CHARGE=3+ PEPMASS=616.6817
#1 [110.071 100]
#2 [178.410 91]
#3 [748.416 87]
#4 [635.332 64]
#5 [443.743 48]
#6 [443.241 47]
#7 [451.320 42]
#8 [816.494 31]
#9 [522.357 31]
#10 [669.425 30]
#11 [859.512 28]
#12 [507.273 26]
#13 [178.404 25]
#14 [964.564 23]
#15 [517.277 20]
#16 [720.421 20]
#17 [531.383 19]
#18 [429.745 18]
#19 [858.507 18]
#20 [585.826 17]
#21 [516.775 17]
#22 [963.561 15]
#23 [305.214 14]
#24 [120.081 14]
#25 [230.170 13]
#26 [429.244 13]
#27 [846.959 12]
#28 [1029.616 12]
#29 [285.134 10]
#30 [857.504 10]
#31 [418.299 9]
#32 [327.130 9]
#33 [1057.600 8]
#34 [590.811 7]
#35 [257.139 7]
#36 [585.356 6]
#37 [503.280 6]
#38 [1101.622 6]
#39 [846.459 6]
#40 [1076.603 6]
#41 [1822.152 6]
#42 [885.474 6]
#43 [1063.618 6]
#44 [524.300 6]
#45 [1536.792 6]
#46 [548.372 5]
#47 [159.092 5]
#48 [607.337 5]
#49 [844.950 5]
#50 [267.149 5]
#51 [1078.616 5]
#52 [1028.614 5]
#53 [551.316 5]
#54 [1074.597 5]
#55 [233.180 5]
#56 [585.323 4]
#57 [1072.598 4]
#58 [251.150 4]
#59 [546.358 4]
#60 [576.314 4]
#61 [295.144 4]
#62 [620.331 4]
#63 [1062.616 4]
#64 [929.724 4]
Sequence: (tmtpro)-SDQIHFFFAK(tmtpro)
Confidence: 0.99
PTMs: a TMTpro tag on the N-terminus and a TMTpro tag on K10
Elemental formula: C76[13C]14H132N16[15N]4O21
Precursor neutral mass: 1847.023 Da
Order not fixed by the main ion series: S1-D2
Annotated peaks: imm H at 110.07, b4 at 748.42, b3 at 635.33, b5^2 M+1 at 443.74, b5^2 at 443.24, y1 at 451.32, y4 at 816.49, y2 at 522.36, y3 at 669.43, b2 at 507.27, b6^2 M+1 at 517.28, a4 at 720.42, b6^2 at 516.78, y5 at 963.56, cleaved tag at 305.21, imm F at 120.08, internal HF at 285.13, internal HF-CO at 257.14, b5 at 885.47, a3 at 607.34, internal FF-CO at 267.15, internal IH at 251.15, internal FF at 295.14

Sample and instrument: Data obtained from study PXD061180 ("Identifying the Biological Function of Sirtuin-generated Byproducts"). Sampled organism(s): Homo sapiens. Sample conditions: strain: HCT116; material: cell lysate; extract: soluble fraction after 48-58 °C heat gradient; multiplexed treatments: water control, O-acetyl-ADP-ribose, ADP-ribose, nicotinamide, NAD, AMP (1 mM each). The proteins had been digested by trypsin. Spectra were recorded on Orbitrap Fusion Lumos using HCD fragmentation.